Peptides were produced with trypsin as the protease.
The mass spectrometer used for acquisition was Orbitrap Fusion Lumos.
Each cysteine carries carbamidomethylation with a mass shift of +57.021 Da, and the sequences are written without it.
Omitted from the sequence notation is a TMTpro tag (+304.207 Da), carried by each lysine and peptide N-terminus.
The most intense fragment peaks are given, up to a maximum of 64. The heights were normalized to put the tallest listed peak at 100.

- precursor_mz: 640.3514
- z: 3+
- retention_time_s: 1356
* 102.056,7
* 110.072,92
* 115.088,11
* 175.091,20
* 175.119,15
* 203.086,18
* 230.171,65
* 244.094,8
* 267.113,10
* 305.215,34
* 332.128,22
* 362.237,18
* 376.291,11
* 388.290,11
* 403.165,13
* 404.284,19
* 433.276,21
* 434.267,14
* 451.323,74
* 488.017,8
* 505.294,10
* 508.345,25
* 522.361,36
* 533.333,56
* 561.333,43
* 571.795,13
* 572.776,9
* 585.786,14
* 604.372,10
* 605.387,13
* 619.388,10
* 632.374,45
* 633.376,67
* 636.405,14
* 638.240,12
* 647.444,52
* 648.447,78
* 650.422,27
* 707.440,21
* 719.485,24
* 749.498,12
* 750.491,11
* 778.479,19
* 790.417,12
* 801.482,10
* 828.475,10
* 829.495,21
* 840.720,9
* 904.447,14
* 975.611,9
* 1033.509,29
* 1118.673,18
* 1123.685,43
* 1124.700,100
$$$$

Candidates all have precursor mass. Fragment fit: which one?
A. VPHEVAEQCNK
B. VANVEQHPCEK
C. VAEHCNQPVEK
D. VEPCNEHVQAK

D: VEPCNEHVQAK. b and y ions matched in the spectrum: 2 for A, 2 for B, 3 for C and 10 for D.

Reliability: 0.99
Ions assigned: 451.323 y1, 522.361 y2, 650.422 y3, 749.498 y4, 404.284 b1, 533.333 b2, 790.417 b4, 904.447 b5, 1033.509 b6, 585.786 b7 2+, 376.291 a1, 638.240 int. PCNEH, 102.056 E immonium, 110.072 H immonium, 305.215 cleaved tag